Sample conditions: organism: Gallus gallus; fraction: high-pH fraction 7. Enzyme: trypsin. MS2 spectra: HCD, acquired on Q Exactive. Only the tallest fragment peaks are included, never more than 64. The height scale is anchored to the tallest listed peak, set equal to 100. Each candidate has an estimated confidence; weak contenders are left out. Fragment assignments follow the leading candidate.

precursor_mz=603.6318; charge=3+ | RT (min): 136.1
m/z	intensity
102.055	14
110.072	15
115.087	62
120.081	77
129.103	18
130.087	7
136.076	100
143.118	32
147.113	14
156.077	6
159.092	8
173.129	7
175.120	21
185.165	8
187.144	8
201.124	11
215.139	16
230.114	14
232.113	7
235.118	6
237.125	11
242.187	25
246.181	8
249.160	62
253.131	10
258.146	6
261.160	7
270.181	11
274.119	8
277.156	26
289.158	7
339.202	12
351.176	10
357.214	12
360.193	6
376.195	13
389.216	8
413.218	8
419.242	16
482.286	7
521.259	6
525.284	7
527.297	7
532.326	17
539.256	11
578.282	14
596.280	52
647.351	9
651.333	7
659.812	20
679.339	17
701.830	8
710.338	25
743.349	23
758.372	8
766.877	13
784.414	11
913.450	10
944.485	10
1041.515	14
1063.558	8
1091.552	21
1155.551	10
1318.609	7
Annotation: 175.12 = y1 +R | 419.24 = y3 +PF | 532.33 = y4 +L | 647.35 = y5 +D | 784.41 = y6 +H | 913.45 = y7 +E | 1041.52 = y9 +GA | 521.26 = y9++ | 1155.55 = y10 +N | 578.28 = y10++ | 1318.61 = y11 +Y | 659.81 = y11++ | 710.34 = y12++ +T | 766.88 = y13++ +L | 277.16 = b2 +LY | 701.83 = y12-NH3++ | 758.37 = y13-NH3++ | 249.16 = a2 | 187.14 = int LT-CO | 215.14 = int LT | 102.06 = immonium E | 110.07 = immonium H | 120.08 = immonium F | 136.08 = immonium Y
Peptide candidates:
- LYLTYNGAEHDLPFR (confidence 0.90)
Chemical formula: C84H121N21O24; Theoretical neutral mass: 1807.8893 Da; Precursor mass error: -8.7 ppm; Species: Gallus gallus